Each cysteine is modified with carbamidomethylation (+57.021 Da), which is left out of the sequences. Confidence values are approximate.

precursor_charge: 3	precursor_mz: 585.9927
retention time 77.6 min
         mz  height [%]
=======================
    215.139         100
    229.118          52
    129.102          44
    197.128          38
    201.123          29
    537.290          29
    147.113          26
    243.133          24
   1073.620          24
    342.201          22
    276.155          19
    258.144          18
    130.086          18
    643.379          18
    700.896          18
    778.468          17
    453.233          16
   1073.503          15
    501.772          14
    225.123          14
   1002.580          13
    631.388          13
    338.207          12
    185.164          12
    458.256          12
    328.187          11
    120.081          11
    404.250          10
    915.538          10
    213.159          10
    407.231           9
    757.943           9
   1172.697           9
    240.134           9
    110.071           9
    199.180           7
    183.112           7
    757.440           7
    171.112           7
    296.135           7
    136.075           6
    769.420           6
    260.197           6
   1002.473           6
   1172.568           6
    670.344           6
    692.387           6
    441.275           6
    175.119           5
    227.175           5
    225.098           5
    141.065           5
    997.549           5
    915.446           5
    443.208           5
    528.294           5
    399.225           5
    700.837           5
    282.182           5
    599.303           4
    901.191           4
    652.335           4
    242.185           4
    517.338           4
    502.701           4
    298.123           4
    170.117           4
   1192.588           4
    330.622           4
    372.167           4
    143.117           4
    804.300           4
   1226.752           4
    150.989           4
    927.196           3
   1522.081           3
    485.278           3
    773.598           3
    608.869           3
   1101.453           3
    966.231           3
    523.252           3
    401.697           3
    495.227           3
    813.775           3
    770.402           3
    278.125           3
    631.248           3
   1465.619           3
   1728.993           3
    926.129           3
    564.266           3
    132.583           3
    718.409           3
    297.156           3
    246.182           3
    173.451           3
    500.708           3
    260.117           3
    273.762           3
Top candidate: ELLDLVASHFNLKEK
Match confidence: 99%
Modified residues: none
Calculated monoisotopic mass: 1754.9567 Da
Precursor error: -0.2 ppm
Matched intensity: 44%
Observed mass: 1754.956 Da
Order taken from the database: E1-L2, L3-V6, H9-N11
Peak labels:
- imm(H), 110.071
- imm(F), 120.081
- y1-H2O, 129.102
- y1-NH3, 130.086
- y1, 147.113
- a2, 215.139
- b2-H2O, 225.123
- b2, 243.133
- y2-H2O, 258.144
- y2, 276.155
- int(ASH-H2O), 278.125
- int(ASH), 296.135
- int(DLV), 328.187
- b3-H2O, 338.207
- int(LLD), 342.201
- int(SHF), 372.167
- int(DLVA), 399.225
- y3, 404.250
- b4-H2O, 453.233
- y7²⁺, 458.256
- y8²⁺, 501.772
- y4, 517.338
- y9²⁺, 537.290

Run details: The sample was taken from Homo sapiens. Sample conditions: clinical group: histologically normal; time: adult; material: frontal cortex; extract: basic reversed-phase peptide fractionation; method: basic reversed-phase fractionation, LTQ Orbitrap Elite; fraction: 24. Proteins were cut into peptides with trypsin. Dissociation method: HCD.